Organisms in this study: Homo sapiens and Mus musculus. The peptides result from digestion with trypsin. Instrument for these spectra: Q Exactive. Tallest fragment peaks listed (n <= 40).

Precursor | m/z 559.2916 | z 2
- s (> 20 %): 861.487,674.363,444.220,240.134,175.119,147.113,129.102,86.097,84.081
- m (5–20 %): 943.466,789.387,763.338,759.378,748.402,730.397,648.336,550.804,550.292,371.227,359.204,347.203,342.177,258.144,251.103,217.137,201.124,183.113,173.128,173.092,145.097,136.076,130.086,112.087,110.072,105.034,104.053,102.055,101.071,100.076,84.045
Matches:
#1 ATRDPFAPSR [secure, 99%]
PTMs: none
Molecular formula: C48H76N16O15
Calculated mass: 1116.5676 Da
Protein: N-terminal kinase-like protein (SCYL1, Q96KG9)
Position in protein: 475-484
Taxon: Homo sapiens
Stretches of unproven order: A1-T2, P5-A7, P8-S9
Annotation: 112.09 is R-NH3 immonium, 145.10 is a2, 173.09 is b2, 175.12 is y1, 342.18 is y3-NH3, 359.20 is y3, 444.22 is b4, 550.29 is parent-H2O++, 674.36 is y6, 759.38 is b7, 789.39 is y7, 943.47 is b9